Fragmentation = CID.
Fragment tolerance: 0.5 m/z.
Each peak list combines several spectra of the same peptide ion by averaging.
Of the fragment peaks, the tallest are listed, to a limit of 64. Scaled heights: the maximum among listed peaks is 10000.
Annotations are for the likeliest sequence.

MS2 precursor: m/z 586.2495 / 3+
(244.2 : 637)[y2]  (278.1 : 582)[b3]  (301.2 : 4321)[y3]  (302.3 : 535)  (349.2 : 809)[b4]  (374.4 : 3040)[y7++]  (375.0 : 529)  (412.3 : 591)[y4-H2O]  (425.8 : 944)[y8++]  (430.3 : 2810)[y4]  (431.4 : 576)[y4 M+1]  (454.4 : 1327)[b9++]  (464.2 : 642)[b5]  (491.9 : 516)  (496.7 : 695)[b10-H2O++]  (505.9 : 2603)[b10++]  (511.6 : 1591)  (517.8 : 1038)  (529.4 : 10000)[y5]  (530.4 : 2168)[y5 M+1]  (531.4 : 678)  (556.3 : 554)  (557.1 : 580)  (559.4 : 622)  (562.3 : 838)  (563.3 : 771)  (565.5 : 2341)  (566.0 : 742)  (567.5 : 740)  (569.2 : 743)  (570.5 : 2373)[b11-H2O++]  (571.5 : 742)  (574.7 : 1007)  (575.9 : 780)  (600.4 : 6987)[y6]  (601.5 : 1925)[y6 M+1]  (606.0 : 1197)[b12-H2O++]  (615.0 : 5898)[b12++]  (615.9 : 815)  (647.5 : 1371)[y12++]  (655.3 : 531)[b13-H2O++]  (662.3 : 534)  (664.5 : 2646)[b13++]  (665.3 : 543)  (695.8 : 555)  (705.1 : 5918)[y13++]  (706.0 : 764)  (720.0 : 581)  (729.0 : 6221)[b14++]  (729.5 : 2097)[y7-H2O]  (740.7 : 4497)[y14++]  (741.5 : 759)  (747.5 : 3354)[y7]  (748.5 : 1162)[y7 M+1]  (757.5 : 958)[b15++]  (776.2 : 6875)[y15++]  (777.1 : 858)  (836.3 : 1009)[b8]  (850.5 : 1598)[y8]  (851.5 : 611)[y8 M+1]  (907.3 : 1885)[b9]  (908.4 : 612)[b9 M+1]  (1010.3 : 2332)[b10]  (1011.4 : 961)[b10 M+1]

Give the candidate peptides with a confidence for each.
- CCAADDKEACFAVEGPK [99%]

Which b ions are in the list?
b3, b4, b5, b8, b9, b10, b12, b13, b14 and b15.

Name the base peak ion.
The ion at m/z 529.4 is y5, corresponding to the last 5 residues (VEGPK), charge 1+.

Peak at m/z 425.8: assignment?
m/z 425.8 = y8++; the last 8 residues (CFAVEGPK), charge 2+.

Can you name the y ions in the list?
y2, y3, y4, y5, y6, y7, y8, y12, y13, y14 and y15.